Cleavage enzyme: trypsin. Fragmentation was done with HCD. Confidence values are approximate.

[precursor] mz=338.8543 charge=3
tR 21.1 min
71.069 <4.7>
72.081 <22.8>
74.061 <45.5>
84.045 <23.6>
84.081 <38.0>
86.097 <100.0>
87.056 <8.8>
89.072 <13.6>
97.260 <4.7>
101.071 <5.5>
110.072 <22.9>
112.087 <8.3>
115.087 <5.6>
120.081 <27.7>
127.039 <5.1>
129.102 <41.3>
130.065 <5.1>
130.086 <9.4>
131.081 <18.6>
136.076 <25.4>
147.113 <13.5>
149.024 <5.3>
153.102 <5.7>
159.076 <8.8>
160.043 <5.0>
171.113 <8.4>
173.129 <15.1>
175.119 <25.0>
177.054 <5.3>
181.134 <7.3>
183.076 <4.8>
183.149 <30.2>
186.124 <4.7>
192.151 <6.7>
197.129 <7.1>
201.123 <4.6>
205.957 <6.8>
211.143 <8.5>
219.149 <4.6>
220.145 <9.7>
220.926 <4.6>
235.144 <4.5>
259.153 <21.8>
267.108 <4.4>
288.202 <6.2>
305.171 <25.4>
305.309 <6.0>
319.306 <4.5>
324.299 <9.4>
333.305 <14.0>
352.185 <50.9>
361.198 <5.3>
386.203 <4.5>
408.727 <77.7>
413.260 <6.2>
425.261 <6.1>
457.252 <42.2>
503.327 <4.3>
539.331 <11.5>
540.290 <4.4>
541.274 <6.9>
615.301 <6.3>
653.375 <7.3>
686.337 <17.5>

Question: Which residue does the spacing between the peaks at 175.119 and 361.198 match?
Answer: Measured gap 186.079 versus residue mass 186.079: a match to tryptophan (W).

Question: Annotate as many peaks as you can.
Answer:
y1+ +R	175.119
y2+ +W	361.198
y3++ +R	259.153
y5++ +AD	352.185
y6++ +I	408.727
y7++ +P	457.252
y7+++	305.171
y4-NH3+	615.301
y5-NH3+	686.337
a1+	74.061
a2+	171.113
internal PI-CO	183.149
internal PI	211.143
imm(L/I)	86.097
imm(R-NH3)	112.087

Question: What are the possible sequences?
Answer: TPIADRWR
ID confidence: firm
Close rivals: none close